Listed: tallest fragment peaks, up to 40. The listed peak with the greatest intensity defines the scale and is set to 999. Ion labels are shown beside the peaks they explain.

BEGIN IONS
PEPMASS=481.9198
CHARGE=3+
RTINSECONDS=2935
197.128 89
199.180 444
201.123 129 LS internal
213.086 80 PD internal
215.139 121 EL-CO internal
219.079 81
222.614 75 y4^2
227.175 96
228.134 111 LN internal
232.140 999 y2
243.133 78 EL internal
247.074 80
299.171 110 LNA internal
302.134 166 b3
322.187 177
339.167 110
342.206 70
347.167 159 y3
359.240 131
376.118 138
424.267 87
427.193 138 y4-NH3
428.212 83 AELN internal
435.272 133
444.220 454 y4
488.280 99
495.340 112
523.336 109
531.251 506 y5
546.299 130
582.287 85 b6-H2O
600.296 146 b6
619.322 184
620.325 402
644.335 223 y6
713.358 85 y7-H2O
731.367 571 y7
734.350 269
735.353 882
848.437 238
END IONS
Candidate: TAELNALSLSPDGR
Confidence: 99%
Formula: C60H102N18O23
Precursor mass error: +0.7 ppm
Source protein: Cilia- and flagella-associated protein 52 (LMXM_28_1110, E9AZS9)
Residues: 550-563
Order taken from the database: T1-E3, L4-A6, G13-R14
Further peaks fit a co-eluting peptide: LLDMELAR [z=2] - b2 = 227.18, y3 = 359.24, y4 = 488.28, y5 = 619.32, y6 = 734.35

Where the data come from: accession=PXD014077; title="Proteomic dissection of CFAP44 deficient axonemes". The sample originates from Leishmania mexicana MHOM/GT/2001/U1103. Recorded for this sample: strain: MHOM/GT/2001/U1103 Cas9 T7; material: flagellar skeletons (axonemes) of promastigotes; genotype: parental (Cas9 T7); extract: detergent- and salt-insoluble flagellar skeleton fraction. Digest: trypsin. Mass spectrometer: Q Exactive. Fragmentation method: HCD.